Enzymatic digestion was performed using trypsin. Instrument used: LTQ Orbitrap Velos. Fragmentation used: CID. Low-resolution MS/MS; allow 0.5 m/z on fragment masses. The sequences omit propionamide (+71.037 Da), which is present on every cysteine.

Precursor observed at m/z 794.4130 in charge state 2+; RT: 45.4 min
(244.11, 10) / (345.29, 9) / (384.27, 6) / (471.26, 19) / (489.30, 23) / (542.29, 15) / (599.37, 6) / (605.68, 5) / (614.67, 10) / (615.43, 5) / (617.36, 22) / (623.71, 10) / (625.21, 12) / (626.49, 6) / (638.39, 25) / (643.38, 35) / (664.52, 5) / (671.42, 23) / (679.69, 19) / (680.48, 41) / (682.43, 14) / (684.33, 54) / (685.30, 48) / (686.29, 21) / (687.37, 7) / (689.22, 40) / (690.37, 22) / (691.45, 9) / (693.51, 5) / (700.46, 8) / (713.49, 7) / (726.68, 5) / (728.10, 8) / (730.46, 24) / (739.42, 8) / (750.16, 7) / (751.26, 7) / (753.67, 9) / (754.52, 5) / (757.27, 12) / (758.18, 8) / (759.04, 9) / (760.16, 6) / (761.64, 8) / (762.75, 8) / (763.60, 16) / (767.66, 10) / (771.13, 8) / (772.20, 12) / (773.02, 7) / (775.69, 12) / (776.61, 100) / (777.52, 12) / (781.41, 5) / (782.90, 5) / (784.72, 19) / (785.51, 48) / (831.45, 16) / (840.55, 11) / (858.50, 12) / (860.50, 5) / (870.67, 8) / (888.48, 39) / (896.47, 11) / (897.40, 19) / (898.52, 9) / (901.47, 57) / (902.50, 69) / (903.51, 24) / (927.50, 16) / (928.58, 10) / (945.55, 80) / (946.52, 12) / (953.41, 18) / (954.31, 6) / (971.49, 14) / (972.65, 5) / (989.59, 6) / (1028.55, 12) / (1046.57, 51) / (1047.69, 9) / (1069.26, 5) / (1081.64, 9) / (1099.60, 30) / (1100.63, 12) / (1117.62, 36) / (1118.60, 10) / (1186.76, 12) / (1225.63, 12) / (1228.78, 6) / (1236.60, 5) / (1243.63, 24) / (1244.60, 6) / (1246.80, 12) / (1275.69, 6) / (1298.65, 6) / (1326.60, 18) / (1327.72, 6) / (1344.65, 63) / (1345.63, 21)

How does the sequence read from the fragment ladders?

Given a precursor m/z of 794.4130 and a charge of 2+, the neutral mass equals 1586.811 Da.

y ions, from the C-terminus, starting at water plus a proton (19.018):
y2 244.11: +225.09 = a gap, perhaps K/Q + P
y3 345.29: +101.18 = T
y5 489.30: +144.01 = a gap, perhaps G + S
y6 617.36: +128.06 = K/Q
y7 730.46: +113.10 = L/I
y8 831.45: +100.99 = T
y9 888.48: +57.03 = G
y10 945.55: +57.07 = G
y11 1046.57: +101.02 = T
y12 1117.62: +71.05 = A
y13 1246.80: +129.18 = E
Last y -> MH+ (whole peptide): 341.02 = unidentified residues

b-ion ladder, read starting at the N-terminus, from a single proton (1.007):
b 471.26: +470.25 = unidentified residues
b 542.29: +71.03 = A
b 643.38: +101.09 = T
b 700.46: +57.08 = G
b 757.27: +56.81 = G
b 858.50: +101.23 = T
b 971.49: +112.99 = L/I
b 1099.60: +128.11 = K/Q
b 1186.76: +87.16 = S
b 1243.63: +56.87 = G
b 1344.65: +101.02 = T
MH+ - H2O - last b ion: 225.16 = a gap, perhaps K/Q + P

Result: <gap 341.02>EATGGTL(K/Q)SGT<gap 225.09>, incomplete where a mass is shown. I and L are not distinguished.

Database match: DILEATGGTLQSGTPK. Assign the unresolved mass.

DIL accounts for the 341.02 gap (calc. 341.195).
PK accounts for the 225.09 gap (calc. 225.148).
Peptide mass: 1586.815 Da (calculated).

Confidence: very strong, 99%
Fragment ions:
y2	244.11
y3	345.29
y4-H2O	384.27
b4	471.26
y5	489.30
b5	542.29
y6-H2O	599.37
y6	617.36
b6	643.38
y14++	680.48
b7-H2O	682.43
b7	700.46
y7-NH3	713.49
y7	730.46
b8-H2O	739.42
b8	757.27
p-H2O++	785.51
y8	831.45
b9	858.50
y9	888.48
y10-H2O	927.50
y10-H2O isotope	928.58
y10	945.55
y10 isotope	946.52
b10	971.49
b10 isotope	972.65
y11-H2O	1028.55
y11	1046.57
y11 isotope	1047.69
b11-H2O	1081.64
b11	1099.60
y12	1117.62
y12 isotope	1118.60
b12	1186.76
b13-H2O	1225.63
y13-H2O	1228.78
b13	1243.63
b13 isotope	1244.60
y13	1246.80
b14-H2O	1326.60
b14	1344.65
b14 isotope	1345.63